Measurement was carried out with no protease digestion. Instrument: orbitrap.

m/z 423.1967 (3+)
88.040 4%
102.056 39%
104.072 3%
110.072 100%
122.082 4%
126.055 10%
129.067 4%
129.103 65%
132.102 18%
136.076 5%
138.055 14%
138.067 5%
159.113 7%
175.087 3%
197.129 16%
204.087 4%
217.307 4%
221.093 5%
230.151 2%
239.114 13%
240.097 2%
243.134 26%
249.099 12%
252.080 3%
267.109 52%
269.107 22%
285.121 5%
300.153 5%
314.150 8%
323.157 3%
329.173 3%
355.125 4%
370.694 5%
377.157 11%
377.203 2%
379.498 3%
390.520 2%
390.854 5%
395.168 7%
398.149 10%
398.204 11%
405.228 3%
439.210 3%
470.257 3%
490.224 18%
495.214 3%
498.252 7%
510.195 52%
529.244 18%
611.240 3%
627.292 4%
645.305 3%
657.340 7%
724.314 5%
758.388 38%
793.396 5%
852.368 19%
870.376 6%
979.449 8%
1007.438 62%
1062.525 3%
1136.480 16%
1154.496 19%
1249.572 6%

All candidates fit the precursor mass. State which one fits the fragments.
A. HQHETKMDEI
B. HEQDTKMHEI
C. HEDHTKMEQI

B
For the b and y ions, the match counts are 3 for A, 13 for B and 3 for C.

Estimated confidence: 0.99
Peak labels:
ion	m/z
immonium D	88.040
immonium E	102.056
immonium H	110.072
y1	132.102
TK internal	230.151
a2	239.114
y2-H2O	243.134
b2-H2O	249.099
b2	267.109
MH internal	269.107
y5^2	329.173
y6-H2O^2	370.694
b3-H2O	377.157
b3	395.168
MHE internal	398.149
y3	398.204
b8-H2O^2	495.214
TKMH internal	498.252
b4	510.195
y4	529.244
b5	611.240
y5	657.340
y6	758.388
b7-H2O	852.368
b7	870.376
a8	979.449
b8	1007.438
b9	1136.480